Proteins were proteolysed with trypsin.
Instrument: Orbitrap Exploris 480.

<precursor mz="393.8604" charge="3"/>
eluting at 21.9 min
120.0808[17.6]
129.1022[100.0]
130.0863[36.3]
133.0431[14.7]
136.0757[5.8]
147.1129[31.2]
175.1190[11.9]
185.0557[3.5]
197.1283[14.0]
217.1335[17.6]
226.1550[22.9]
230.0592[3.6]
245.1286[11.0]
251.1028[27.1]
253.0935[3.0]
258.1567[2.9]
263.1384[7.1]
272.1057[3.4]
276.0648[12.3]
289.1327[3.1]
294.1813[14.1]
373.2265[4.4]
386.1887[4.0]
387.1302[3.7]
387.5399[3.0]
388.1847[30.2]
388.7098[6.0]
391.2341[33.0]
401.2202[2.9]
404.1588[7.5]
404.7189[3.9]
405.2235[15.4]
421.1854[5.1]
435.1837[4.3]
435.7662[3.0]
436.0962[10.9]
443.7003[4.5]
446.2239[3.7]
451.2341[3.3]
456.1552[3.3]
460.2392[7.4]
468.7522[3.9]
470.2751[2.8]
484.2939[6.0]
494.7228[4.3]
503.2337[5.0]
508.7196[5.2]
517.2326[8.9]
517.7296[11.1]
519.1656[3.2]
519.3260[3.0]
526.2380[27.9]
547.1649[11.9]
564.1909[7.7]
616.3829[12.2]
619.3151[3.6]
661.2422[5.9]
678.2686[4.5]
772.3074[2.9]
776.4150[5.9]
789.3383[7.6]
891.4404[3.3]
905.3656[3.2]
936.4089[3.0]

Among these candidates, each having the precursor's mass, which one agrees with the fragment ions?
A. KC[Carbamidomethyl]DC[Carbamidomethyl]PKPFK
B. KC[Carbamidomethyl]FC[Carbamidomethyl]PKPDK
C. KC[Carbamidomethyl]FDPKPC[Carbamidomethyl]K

A
Number of matched b and y ions: 17 for A, 6 for B and 6 for C.

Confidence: 99%
Fragment annotation: 120.0808 -> imm F; 129.1022 -> y1-H2O; 130.0863 -> y1-NH3; 133.0431 -> imm C(cam); 147.1129 -> y1; 217.1335 -> int PF-CO; 226.1550 -> int PK; 245.1286 -> int PF; 272.1057 -> b2-NH3; 276.0648 -> int C[Carbamidomethyl]D; 289.1327 -> b2; 294.1813 -> y2; 373.2265 -> y3-H2O; 386.1887 -> int C[Carbamidomethyl]PK; 387.1302 -> b3-NH3; 388.1847 -> parent-NH3^3; 388.7098 -> y6^2; 391.2341 -> y3; 404.1588 -> b3; 435.1837 -> b7-NH3^2; 436.0962 -> int C[Carbamidomethyl]DC[Carbamidomethyl]; 443.7003 -> b7^2; 446.2239 -> y7^2; 470.2751 -> int PKPF; 508.7196 -> b8-NH3^2; 517.2326 -> b8^2; 517.7296 -> y8-NH3^2; 519.3260 -> y4; 526.2380 -> y8^2; 547.1649 -> b4-NH3; 564.1909 -> b4; 616.3829 -> y5; 661.2422 -> b5; 772.3074 -> b6-NH3; 776.4150 -> y6; 789.3383 -> b6; 891.4404 -> y7